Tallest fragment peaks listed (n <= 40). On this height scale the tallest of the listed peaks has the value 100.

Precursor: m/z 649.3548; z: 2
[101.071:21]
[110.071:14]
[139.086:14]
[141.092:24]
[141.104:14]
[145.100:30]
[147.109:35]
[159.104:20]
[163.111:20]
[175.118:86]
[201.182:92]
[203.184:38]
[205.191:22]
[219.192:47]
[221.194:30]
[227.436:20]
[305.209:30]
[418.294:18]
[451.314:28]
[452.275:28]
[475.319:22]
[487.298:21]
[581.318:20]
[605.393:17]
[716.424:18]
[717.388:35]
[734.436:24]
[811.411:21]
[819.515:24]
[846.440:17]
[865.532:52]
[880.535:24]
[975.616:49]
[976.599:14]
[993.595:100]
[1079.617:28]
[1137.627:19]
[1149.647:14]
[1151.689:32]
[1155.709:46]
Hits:
  (itraq8)-FETEQALR (confidence 95%)
Formula: C50[13C]7H92N15[15N]O18 | Calculated monoisotopic mass: 1296.6981 Da | Mass error: -2.3 ppm | Intensity explained: 21% | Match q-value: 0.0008
Explained peaks:
mz,ion
101.071,Q immonium
175.118,y1
305.209,tag ion
452.275,b1
487.298,y4
581.318,b2
717.388,y6
811.411,b4

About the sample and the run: Species of origin: Capra hircus. Recorded for this sample: strain: Anhui white goat; material: ovary; itraq mix: prepubertal and pubertal ovaries. The sample was digested using trypsin. MS/MS acquired on Q Exactive HF.